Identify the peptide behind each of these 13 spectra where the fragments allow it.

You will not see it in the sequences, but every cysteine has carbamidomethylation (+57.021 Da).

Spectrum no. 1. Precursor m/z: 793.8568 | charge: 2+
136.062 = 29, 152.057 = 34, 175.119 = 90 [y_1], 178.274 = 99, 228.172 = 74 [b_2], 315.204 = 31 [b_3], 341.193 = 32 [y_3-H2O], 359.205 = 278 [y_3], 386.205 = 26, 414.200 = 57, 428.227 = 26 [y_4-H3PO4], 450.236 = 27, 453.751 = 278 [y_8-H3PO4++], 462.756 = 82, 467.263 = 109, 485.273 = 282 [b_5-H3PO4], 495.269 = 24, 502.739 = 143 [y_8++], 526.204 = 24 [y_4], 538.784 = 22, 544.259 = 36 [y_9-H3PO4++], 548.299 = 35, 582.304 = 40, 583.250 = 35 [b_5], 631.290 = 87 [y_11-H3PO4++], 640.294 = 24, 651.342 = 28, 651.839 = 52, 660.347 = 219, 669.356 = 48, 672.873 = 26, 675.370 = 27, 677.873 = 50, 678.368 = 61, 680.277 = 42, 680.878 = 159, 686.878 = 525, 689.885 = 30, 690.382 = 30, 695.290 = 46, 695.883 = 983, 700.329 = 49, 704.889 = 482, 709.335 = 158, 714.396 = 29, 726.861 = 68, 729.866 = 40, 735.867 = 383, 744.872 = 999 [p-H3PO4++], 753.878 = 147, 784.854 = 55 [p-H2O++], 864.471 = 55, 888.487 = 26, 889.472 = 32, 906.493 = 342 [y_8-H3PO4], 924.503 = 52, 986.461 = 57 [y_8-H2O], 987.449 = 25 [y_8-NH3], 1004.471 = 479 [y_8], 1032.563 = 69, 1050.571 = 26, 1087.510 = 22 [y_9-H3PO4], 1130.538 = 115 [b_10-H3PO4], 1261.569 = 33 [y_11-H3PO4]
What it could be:
  VKSST(+79.97)PPRQS(+79.97)PSR	strong
Modified residues: phosphorylation on T5 and phosphorylation on S10 | Elemental formula: C59H105N21O26P2 | Observed mass: 1585.699 Da

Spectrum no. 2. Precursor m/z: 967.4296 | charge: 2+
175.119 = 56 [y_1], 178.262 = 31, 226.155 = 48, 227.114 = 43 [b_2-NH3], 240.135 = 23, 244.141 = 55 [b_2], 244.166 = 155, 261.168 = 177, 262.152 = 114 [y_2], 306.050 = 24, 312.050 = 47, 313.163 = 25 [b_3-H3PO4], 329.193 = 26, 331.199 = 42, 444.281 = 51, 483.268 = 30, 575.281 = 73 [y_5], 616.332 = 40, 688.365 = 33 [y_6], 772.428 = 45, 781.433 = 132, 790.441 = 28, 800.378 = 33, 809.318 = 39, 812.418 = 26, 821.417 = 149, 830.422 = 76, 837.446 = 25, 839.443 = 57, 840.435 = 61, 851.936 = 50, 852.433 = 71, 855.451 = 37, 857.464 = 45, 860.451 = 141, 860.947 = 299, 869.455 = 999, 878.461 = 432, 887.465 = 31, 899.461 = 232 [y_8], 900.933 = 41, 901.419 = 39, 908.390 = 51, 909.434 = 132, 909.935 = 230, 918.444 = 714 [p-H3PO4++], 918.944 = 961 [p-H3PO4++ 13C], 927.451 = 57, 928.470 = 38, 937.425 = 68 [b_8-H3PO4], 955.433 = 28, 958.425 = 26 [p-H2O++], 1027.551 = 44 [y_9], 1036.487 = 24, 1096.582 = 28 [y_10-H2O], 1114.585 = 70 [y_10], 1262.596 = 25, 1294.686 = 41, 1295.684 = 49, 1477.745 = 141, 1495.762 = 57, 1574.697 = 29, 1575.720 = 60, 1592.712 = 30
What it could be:
  SRS(+79.97)NS(+79.97)KSKPNLPSESR	weak
  SRS(+79.97)NSKS(+79.97)KPNLPSESR	very weak
  SRSNS(+79.97)KS(+79.97)KPNLPSESR	very weak
The fragments leave the site open.
Observed mass: 1932.845 Da

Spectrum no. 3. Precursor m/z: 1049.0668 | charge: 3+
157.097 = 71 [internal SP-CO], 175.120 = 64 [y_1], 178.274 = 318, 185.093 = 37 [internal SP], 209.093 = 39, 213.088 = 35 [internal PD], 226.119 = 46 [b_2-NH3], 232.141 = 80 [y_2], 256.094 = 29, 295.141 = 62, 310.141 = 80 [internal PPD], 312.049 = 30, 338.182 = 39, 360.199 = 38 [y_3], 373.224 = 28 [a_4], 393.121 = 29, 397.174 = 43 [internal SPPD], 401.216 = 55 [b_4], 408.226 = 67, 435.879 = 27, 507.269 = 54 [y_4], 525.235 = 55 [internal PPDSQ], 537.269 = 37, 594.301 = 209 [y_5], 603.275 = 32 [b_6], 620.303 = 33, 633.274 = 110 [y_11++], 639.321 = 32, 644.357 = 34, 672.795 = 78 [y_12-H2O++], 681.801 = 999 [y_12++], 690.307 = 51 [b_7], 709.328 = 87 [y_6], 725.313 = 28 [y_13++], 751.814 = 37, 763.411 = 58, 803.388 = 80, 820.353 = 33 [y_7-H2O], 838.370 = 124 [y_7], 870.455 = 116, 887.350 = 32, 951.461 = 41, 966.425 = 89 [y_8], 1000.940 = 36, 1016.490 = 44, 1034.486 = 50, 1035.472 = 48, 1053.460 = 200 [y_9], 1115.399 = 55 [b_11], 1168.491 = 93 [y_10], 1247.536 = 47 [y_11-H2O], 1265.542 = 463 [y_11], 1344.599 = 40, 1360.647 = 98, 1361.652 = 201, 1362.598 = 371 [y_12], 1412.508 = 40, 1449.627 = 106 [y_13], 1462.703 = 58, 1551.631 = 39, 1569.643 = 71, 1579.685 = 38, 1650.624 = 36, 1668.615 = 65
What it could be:
  NKGTSDSS(+79.97)SGNVS(+79.97)EGESPPDSQEDSFQGR	weak
  NKGTSDSSS(+79.97)GNVS(+79.97)EGESPPDSQEDSFQGR	very weak
  NKGTSDS(+79.97)SSGNVS(+79.97)EGESPPDSQEDSFQGR	very weak
The fragments leave the site open.
Observed mass: 3144.179 Da

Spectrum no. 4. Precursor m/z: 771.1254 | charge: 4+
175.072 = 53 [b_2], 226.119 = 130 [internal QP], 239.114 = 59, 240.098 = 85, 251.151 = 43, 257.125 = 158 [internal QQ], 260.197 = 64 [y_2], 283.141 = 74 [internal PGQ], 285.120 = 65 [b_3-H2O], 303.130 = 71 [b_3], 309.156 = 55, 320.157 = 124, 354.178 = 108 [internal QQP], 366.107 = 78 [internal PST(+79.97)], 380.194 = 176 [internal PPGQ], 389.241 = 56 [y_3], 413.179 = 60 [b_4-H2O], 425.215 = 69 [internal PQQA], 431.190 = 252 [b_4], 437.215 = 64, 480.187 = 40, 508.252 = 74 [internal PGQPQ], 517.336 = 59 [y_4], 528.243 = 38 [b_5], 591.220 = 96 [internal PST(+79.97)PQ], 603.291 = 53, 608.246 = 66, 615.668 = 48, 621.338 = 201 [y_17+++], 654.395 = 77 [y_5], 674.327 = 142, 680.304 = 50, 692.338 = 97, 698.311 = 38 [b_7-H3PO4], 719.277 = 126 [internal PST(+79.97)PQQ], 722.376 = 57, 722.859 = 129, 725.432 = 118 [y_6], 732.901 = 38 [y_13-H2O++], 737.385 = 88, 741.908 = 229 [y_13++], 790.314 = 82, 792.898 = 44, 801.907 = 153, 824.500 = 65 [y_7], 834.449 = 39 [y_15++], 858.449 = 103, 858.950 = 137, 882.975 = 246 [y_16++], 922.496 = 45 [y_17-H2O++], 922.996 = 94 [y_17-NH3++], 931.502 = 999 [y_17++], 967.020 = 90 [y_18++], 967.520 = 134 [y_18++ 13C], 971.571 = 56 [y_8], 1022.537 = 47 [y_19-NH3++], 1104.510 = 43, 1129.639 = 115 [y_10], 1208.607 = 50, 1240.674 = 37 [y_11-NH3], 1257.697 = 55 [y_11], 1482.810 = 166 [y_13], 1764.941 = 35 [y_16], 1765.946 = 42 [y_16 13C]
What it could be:
  SSQQPST(+79.97)PQQAPPGQPQQGTFVAHKEIK	moderate
  SSQQPS(+79.97)TPQQAPPGQPQQGTFVAHKEIK	very weak
The fragments leave the site open.
Observed mass: 3080.472 Da

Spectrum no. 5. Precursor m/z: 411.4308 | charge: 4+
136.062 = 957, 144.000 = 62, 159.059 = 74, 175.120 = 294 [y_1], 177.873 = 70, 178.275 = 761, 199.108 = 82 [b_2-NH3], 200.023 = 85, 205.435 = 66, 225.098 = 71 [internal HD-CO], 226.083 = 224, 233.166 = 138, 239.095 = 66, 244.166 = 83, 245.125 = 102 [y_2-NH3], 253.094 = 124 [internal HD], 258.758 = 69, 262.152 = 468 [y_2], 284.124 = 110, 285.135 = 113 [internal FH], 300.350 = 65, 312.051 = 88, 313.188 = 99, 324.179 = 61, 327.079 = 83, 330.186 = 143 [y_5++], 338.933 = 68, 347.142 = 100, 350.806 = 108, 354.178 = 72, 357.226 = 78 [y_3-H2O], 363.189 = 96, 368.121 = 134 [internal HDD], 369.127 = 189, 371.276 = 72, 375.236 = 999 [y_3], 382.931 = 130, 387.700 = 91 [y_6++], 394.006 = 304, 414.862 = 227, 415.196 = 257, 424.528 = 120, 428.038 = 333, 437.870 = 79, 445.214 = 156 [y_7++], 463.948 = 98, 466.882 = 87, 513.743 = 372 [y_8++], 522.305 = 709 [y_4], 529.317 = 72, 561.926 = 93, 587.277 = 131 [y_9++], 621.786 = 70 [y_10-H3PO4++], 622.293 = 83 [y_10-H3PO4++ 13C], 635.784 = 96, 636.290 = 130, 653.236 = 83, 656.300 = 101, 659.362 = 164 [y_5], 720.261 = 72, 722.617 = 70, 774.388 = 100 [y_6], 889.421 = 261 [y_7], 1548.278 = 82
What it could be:
  KSSS(+79.97)FHDDHFLSR	weak
  KS(+79.97)SSFHDDHFLSR	very weak
  KSS(+79.97)SFHDDHFLSR	very weak
The fragments leave the site open.
Observed mass: 1641.694 Da

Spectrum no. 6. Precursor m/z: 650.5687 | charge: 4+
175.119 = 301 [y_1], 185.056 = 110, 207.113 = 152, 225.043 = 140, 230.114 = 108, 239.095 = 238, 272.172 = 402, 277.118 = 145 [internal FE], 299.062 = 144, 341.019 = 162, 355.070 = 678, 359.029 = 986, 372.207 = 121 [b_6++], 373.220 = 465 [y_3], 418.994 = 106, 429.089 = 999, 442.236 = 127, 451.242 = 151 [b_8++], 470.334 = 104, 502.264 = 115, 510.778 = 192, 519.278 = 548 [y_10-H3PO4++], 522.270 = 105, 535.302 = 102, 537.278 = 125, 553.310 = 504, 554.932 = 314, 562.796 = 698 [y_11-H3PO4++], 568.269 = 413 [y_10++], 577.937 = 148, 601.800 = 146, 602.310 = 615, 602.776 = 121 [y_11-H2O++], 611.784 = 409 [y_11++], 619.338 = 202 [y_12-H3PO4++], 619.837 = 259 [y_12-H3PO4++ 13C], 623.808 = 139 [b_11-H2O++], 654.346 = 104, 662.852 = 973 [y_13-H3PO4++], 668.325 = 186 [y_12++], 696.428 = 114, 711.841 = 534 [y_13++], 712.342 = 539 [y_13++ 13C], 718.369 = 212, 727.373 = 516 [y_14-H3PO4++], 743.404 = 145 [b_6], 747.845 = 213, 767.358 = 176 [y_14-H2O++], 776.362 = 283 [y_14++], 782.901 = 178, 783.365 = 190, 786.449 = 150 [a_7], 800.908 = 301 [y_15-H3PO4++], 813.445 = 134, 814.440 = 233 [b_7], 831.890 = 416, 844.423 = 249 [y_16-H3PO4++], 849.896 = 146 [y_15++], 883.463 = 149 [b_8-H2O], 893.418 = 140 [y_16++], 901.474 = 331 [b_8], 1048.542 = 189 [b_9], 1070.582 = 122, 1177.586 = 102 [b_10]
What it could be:
  RKLEESASFESLSPSSRPAS(+79.97)PTR	strong
Modified residues: phosphorylation on S20 | Elemental formula: C106H176N33O41P | Observed mass: 2598.246 Da

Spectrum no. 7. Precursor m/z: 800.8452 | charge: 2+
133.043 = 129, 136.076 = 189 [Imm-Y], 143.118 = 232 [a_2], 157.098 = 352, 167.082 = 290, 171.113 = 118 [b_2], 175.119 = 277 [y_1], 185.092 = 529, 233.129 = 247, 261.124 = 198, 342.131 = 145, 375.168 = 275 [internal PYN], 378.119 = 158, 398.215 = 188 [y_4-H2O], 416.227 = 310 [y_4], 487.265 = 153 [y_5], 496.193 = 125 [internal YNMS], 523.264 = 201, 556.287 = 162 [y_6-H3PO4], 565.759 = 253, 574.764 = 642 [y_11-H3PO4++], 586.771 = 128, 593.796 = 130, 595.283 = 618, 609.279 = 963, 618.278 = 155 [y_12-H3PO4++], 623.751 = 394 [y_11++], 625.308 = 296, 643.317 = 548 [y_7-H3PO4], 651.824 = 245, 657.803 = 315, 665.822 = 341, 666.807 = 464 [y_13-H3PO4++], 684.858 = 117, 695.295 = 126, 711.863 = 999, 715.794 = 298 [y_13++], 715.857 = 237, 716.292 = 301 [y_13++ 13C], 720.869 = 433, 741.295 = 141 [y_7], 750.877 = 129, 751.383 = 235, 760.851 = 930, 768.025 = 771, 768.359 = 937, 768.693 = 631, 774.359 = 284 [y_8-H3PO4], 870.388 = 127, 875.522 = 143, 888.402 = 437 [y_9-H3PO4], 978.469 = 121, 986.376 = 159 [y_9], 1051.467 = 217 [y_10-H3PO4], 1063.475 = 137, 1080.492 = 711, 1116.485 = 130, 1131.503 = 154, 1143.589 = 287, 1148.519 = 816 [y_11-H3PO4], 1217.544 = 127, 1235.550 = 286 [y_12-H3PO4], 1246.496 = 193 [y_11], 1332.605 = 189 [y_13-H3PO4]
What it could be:
  GLPSPYNMSS(+79.97)APGSR	moderate
  GLPSPYNMSSAPGS(+79.97)R	very weak
  GLPSPYNMS(+79.97)SAPGSR	very weak
The fragments leave the site open.
Observed mass: 1599.676 Da

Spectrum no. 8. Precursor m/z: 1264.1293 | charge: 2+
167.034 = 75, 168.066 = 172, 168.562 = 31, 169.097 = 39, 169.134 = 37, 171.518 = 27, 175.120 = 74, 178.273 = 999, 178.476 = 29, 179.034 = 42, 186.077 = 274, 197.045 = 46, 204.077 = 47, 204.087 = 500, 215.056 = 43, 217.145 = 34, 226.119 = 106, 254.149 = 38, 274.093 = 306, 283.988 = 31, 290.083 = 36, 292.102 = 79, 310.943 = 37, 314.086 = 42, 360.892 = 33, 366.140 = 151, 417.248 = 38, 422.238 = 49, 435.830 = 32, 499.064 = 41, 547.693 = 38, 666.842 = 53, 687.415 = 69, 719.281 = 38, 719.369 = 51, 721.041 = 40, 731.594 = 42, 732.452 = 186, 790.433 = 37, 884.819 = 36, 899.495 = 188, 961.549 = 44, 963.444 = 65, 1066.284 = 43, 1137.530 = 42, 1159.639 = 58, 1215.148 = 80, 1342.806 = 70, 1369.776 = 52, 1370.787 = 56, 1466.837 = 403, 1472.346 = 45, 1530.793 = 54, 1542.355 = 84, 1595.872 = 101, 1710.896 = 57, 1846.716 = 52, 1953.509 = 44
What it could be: unidentified
Observed mass: 2526.244 Da

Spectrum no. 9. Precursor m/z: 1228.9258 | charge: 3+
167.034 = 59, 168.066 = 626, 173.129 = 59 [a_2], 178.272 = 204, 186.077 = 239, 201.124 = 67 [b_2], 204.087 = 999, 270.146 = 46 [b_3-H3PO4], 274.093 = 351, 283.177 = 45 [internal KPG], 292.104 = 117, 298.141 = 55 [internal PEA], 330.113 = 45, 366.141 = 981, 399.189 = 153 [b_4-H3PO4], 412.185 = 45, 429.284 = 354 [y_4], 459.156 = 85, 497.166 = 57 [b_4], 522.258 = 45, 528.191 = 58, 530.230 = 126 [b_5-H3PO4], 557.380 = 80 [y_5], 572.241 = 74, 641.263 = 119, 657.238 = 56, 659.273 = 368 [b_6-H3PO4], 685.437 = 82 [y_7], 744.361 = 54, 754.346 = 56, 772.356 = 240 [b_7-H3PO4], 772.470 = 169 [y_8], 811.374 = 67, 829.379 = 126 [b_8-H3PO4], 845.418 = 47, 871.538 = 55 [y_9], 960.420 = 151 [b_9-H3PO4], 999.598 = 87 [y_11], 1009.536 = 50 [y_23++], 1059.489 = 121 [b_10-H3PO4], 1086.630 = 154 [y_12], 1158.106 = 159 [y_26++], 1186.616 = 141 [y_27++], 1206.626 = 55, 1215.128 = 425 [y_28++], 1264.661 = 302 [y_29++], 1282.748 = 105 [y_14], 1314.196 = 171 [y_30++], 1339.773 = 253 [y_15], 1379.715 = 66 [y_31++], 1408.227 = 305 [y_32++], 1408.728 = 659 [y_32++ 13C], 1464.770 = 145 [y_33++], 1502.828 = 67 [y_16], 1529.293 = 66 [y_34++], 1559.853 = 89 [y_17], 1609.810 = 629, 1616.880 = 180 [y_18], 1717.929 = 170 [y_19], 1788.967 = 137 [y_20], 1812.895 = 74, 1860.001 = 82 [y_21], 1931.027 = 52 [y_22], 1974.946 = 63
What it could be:
  SLS(+79.97)EMEIGMVVGGPEASAAATGGYGPVSGAVSGAKPGKK	moderate
  S(+79.97)LSEMEIGMVVGGPEASAAATGGYGPVSGAVSGAKPGKK	very weak
The fragments leave the site open.
Observed mass: 3683.756 Da

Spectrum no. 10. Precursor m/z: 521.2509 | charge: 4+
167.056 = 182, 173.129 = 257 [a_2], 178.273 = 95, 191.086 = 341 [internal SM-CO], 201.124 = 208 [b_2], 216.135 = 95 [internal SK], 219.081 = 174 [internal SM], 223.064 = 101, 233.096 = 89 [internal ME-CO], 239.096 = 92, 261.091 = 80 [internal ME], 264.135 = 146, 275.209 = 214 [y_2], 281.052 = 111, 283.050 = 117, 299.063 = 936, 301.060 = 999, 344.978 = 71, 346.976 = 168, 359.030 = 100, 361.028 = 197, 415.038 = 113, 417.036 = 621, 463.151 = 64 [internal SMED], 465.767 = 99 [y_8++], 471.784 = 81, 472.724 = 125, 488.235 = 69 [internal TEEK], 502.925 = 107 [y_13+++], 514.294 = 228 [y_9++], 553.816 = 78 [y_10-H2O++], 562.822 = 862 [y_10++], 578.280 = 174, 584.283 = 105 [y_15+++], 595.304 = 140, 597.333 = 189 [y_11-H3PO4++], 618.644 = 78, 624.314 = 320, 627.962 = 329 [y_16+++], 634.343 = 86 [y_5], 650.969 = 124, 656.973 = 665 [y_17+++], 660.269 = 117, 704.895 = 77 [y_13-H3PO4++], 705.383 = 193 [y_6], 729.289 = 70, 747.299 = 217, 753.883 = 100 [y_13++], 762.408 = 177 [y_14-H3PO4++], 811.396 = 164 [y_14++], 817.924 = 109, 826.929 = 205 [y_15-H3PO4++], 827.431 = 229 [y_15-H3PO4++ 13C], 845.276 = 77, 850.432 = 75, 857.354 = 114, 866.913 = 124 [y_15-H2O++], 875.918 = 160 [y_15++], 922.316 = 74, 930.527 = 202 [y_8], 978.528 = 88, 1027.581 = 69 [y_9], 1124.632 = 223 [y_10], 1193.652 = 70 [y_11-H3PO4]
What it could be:
  LSMEDSKS(+79.97)PPPKATEEKK	strong
Modified residues: phosphorylation on S8 | Elemental formula: C85H145N22O34PS | Observed mass: 2080.974 Da

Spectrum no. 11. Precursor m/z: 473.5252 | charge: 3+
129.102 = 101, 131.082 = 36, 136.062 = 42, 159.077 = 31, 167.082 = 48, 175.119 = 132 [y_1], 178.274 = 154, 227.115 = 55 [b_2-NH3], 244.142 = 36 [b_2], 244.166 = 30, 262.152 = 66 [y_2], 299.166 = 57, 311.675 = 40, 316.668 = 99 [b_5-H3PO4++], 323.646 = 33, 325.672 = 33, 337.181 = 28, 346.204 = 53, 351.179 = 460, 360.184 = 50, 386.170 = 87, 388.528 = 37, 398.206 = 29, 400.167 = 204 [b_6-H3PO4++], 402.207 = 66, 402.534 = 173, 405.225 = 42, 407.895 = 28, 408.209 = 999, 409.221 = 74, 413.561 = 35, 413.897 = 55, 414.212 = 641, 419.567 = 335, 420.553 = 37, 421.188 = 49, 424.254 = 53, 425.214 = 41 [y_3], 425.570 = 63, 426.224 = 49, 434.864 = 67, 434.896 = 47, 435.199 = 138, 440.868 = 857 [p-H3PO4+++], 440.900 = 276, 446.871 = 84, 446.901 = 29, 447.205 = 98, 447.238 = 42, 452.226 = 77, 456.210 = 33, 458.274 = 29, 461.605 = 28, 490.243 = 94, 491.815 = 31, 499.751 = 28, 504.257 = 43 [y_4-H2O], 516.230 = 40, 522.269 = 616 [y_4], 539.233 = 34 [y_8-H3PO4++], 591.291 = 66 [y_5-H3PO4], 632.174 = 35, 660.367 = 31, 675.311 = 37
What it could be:
  SRYS(+79.97)RS(+79.97)PYSR	strong
  S(+79.97)RYSRS(+79.97)PYSR	very weak
The fragments leave the site open.
Modified residues: phosphorylation on S4 and phosphorylation on S6 | Elemental formula: C53H85N19O23P2 | Observed mass: 1417.554 Da

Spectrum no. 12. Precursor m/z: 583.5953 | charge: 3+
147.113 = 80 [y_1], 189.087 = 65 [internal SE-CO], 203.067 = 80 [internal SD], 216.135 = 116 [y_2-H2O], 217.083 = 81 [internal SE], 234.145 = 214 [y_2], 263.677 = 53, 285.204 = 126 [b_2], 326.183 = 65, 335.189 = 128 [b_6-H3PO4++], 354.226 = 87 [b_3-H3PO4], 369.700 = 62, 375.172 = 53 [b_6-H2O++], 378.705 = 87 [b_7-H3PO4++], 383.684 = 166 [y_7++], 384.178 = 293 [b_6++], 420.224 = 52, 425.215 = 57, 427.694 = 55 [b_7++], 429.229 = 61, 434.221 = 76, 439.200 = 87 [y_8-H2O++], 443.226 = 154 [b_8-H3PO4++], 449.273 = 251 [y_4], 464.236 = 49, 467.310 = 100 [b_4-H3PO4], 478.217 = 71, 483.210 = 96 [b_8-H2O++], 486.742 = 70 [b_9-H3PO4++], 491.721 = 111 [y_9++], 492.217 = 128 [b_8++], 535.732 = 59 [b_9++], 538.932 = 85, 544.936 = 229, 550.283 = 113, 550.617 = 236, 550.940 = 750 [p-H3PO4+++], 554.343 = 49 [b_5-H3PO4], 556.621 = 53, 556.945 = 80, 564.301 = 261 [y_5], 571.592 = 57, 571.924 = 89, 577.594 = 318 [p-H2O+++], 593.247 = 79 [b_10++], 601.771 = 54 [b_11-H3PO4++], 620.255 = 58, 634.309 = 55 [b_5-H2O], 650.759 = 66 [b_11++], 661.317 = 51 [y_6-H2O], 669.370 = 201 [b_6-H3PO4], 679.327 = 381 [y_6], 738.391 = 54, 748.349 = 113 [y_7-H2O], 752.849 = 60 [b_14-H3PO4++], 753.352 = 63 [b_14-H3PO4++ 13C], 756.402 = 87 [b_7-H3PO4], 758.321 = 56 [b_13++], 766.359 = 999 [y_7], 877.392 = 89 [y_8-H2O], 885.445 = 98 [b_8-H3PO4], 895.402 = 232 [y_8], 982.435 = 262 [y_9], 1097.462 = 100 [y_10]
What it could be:
  RKS(+79.97)LSDSESDDSKSK	strong
  RKSLS(+79.97)DSESDDSKSK	very weak
The fragments leave the site open.
Modified residues: phosphorylation on S3 | Elemental formula: C65H114N21O33P | Observed mass: 1747.764 Da

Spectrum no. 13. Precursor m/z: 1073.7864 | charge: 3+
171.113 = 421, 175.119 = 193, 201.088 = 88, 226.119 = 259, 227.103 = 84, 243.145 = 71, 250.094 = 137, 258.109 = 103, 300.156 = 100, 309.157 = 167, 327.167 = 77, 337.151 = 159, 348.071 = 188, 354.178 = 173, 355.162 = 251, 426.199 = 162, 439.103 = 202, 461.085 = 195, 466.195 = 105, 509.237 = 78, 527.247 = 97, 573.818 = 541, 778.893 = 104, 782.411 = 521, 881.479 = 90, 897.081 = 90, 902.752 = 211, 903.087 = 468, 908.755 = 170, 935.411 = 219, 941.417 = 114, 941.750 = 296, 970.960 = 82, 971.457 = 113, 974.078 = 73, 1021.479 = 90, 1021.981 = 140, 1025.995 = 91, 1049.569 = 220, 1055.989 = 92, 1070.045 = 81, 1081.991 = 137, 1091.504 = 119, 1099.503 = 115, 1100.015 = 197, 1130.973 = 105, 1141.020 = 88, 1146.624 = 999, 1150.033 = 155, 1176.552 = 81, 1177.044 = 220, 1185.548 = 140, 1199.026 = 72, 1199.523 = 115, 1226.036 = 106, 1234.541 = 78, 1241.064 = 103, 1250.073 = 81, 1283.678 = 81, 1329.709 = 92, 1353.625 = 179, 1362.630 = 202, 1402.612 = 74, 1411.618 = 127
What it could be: no confident match
Observed mass: 3218.337 Da

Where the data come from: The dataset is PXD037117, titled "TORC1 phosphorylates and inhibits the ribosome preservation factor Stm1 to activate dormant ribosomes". Species in the dataset: Saccharomyces cerevisiae and Homo sapiens. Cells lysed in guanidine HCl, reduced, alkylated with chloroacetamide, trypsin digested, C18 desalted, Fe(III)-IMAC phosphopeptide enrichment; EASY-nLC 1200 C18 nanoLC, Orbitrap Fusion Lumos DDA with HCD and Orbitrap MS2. The measurements were made on Orbitrap Fusion Lumos.